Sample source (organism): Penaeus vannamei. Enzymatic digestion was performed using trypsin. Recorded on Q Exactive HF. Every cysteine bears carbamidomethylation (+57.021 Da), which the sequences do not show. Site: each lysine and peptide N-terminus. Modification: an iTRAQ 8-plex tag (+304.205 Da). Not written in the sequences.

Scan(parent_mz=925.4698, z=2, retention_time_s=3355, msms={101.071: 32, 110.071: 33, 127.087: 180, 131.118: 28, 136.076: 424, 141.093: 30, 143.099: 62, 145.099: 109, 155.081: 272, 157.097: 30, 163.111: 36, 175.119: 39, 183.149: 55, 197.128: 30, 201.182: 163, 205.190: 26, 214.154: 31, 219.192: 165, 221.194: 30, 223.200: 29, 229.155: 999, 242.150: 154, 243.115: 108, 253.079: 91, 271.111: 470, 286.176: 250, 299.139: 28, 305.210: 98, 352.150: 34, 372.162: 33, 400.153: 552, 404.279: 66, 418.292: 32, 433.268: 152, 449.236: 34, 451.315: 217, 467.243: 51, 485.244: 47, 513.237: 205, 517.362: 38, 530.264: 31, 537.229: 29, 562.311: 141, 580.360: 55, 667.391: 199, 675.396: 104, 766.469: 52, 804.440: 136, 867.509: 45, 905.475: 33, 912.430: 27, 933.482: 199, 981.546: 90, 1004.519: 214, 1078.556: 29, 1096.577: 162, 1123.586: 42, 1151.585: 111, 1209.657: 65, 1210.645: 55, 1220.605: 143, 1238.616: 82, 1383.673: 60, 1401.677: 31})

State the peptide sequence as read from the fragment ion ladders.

With a charge of 2+, the precursor at m/z 925.4698 amounts to 1848.925 Da as a neutral molecule.

y ions read from the C-terminal end; the starting point is water plus a proton (19.018):
y2 229.155: +210.137 = a mass that would fit L/I + P
y3 286.176: +57.021 = G
y4 449.236: +163.060 = Y
What is left from the last y ion to MH+: 1400.70 = unidentified residues

The b ions, taken from the N-terminus, build up from a proton (1.007):
b1 433.268: +432.261 = Q with the terminal +304.21
b2 562.311: +129.043 = E
b3 675.396: +113.085 = L/I
b4 804.440: +129.044 = E
b5 933.482: +129.042 = E
b6 1004.519: +71.037 = A
b7 1151.585: +147.066 = F
b8 1238.616: +87.031 = S
b9 1401.677: +163.061 = Y

Together the steps give QELEEAFSYYG<210.137>, with each open stretch written as its mass. L is written for L/I.

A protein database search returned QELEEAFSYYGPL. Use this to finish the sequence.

Gap 210.137 -> PL (210.137)
Its calculated mass is 1848.909 Da, and the precursor gives 1848.925.

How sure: 0.90
Matched peaks: 229.155 (y2) | 136.076 (Imm-Y) | 155.081 (internal GP) | 286.176 (y3) | 1004.519 (b6) | 933.482 (b5) | 127.087 (internal GP-CO) | 433.268 (b1) | 1220.605 (b8-H2O) | 562.311 (b2) | 804.440 (b4) | 1151.585 (b7) | 675.396 (b3) | 305.210 (cleaved tag) | 1238.616 (b8) | 1383.673 (b9-H2O) | 1123.586 (a7) | 449.236 (y4) | 101.071 (Imm-Q) | 1401.677 (b9)